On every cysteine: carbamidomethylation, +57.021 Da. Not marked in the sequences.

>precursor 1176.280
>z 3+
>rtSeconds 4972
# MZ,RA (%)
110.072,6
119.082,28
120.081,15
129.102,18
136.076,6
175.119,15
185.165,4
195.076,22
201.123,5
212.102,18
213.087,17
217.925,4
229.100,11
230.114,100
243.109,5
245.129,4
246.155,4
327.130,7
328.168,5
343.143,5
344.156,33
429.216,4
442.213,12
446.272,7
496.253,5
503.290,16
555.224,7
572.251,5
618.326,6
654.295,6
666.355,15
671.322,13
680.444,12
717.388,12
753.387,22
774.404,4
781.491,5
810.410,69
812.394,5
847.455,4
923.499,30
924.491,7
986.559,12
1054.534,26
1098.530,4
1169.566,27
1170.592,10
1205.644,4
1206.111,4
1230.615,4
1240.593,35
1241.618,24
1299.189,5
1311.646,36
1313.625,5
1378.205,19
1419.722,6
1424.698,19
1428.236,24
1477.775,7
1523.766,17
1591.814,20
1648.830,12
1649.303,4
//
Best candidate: TQNPMVTGTSVLGVKFEGGVVIAADMLGSYGSLAR picked at isotope +1
P(correct): 0.90
Formula: C154H253N41O49S2
Organism: Homo sapiens
Observed mass: 3525.818 Da (M+1 peak)
Order taken from the database: T1-Q2, P4-M5, T7-V11, L12-V20, S32-L33
Annotation: F immonium = 120.081, Y immonium = 136.076, y1+ = 175.119, VT internal = 201.123, b2-H2O+ = 212.102, b2-NH3+ = 213.087, PM internal = 229.100, b2+ = 230.114, QN internal = 243.109, y2+ = 246.155, b3-NH3+ = 327.130, PMV internal = 328.168, NPM internal = 343.143, b3+ = 344.156, PMVT internal = 429.216, NPMV internal = 442.213, y4+ = 446.272, y5+ = 503.290, b5-NH3+ = 555.224, b5+ = 572.251, b6-NH3+ = 654.295, y6+ = 666.355, b6+ = 671.322, y7+ = 753.387, y8+ = 810.410, y9+ = 923.499, y10+ = 1054.534, b11-H2O+ = 1098.530, y11+ = 1169.566, y24++ = 1205.644, y12+ = 1240.593, y13+ = 1311.646, b28-H2O++ = 1378.205, y29-NH3++ = 1419.722, y14+ = 1424.698, y29++ = 1428.236, y30++ = 1477.775, y15+ = 1523.766, y32++ = 1591.814, y33++ = 1648.830

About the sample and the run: The sample originates from Homo sapiens. The sample: strain: MCF-7; material: cell lysate; method: SILAC, Q Exactive; silac pair: MCF-7 vs MCF-7 control. Peptides were produced with trypsin as the protease. These are HCD spectra.